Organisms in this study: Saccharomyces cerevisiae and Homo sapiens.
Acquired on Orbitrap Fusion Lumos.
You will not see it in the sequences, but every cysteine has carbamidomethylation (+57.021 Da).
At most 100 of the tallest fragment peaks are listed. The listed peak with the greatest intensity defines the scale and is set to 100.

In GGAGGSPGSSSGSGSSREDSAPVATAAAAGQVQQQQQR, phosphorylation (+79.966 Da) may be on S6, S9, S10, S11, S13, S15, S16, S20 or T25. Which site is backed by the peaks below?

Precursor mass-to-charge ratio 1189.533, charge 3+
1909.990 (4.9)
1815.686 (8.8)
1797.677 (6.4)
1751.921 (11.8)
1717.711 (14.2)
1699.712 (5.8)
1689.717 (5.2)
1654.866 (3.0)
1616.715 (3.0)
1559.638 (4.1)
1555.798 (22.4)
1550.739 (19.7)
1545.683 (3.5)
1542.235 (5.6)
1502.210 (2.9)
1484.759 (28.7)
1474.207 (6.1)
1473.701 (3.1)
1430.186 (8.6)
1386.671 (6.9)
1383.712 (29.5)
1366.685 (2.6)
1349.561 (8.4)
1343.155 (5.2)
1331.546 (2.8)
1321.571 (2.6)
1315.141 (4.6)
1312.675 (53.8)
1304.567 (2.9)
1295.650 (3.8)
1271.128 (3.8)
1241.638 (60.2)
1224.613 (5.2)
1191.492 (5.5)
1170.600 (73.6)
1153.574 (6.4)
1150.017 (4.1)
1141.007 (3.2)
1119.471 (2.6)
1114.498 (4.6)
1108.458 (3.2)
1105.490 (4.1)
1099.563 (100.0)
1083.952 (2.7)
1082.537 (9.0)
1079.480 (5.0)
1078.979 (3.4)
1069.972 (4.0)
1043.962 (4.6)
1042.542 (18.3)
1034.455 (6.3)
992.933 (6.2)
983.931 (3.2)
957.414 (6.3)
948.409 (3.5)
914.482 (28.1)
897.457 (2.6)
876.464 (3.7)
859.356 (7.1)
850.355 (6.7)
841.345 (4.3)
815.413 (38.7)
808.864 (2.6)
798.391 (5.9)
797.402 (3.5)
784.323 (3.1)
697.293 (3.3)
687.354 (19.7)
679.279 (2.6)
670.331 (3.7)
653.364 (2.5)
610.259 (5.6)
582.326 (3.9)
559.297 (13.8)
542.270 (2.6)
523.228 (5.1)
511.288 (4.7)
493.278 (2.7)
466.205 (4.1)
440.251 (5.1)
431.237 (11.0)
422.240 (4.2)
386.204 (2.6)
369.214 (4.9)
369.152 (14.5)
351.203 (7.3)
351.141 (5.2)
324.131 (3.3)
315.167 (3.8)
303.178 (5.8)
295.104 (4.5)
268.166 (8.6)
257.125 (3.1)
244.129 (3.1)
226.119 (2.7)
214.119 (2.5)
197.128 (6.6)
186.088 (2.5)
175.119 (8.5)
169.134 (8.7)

What is seen for y30++ at 1473.701, y31++ at 1502.210 and y32++ at 1550.739 fits S6 and does not fit S9. y29++ at 1430.186, y30++ at 1473.701 and y32++ at 1550.739 can be matched with the modification on S6, but not with it on S10. Checked against y28++ at 1386.671, y29++ at 1430.186 and y32++ at 1550.739: S6 fits, no fit for S11. The site of modification is S6; the peptide is GGAGGS(+79.97)PGSSSGSGSSREDSAPVATAAAAGQVQQQQQR.

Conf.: 99%
Peaks accounted for: 175.12 (y1); 303.18 (y2); 431.24 (y3); 559.30 (y4); 687.35 (y5); 815.41 (y6); 914.48 (y7); 1042.54 (y8); 1099.56 (y9); 1170.60 (y10); 1241.64 (y11); 1312.68 (y12); 1383.71 (y13); 1484.76 (y14); 1555.80 (y15); 1654.87 (y16); 1751.92 (y17); 876.46 (y17++); 1909.99 (y19); 1271.13 (y25++); 1343.16 (y27++); 1386.67 (y28++); 1430.19 (y29++); 1473.70 (y30++); 1502.21 (y31++); 1550.74 (y32++); 186.09 (b3); 1815.69 (b21); 542.27 (y4-NH3); 670.33 (y5-NH3); 798.39 (y6-NH3); 897.46 (y7-NH3); 1082.54 (y9-NH3); 1153.57 (y10-NH3); 1224.61 (y11-NH3); 1295.65 (y12-NH3); 1366.69 (y13-NH3); 1542.24 (y32-NH3++); 369.15 (b6-H3PO4); 466.21 (b7-H3PO4); 523.23 (b8-H3PO4); 610.26 (b9-H3PO4); 697.29 (b10-H3PO4); 784.32 (b11-H3PO4); 841.35 (b12-H3PO4); 1559.64 (b19-H3PO4); 1717.71 (b21-H3PO4); 1797.68 (b21-H2O); 859.36 (b21-H3PO4++); 957.41 (b23-H3PO4++); 992.93 (b24-H3PO4++); 1078.98 (b26-H3PO4++); 1114.50 (b27-H3PO4++); 1150.02 (b28-H3PO4++); 169.13 (int(PV-CO)); 197.13 (int(PV)); 214.12 (int(AAA)); 226.12 (int(ATA-H2O)); 244.13 (int(ATA)); 257.13 (int(QQ)); 268.17 (int(APV)); 315.17 (int(ATAA)); 369.21 (int(PVAT)); 440.25 (int(PVATA)); 511.29 (int(PVATAA)); 1079.48 (b26-H3PO4++ isotope); 1474.21 (y30++ isotope)